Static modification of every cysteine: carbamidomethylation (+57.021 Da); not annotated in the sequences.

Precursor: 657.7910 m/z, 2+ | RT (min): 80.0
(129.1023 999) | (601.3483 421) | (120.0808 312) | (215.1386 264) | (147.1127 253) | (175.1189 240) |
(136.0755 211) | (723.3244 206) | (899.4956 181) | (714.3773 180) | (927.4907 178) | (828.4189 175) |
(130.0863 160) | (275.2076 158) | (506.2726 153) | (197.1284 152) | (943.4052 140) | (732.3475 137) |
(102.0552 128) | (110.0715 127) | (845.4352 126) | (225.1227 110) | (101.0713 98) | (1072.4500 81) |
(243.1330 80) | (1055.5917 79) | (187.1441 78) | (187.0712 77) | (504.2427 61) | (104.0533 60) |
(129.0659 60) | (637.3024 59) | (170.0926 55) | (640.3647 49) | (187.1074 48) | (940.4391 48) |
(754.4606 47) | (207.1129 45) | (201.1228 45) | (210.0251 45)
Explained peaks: 175.1189 -> y1 +R, 506.2726 -> y4 +PFS, 723.3244 -> y6 +GC, 943.4052 -> y8 +GY, 1072.4500 -> y9 +E, 243.1330 -> b2 +EL, 225.1227 -> b2-H2O, 102.0552 -> a1, 215.1386 -> a2, 120.0808 -> imm F, 136.0755 -> imm Y
First choice: ELEGYGCPFSR
How sure: 0.99
Modifications: only the fixed ones | Theoretical neutral mass: 1313.5710 Da | Mass error: -2.7 ppm | Intensity explained: 31% | Bond coverage: 5 of 10 | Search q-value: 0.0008 | Precursor neutral mass: 1313.567 Da

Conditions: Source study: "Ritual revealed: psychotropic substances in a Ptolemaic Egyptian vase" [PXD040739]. Conditions of this sample: material: archaeological vase residue (pulverized pottery); extract: SDS digest with trypsin (S-Trap). The protein sample was treated with trypsin for digestion. For these measurements the instrument was Q Exactive Plus and fragmentation was done by HCD.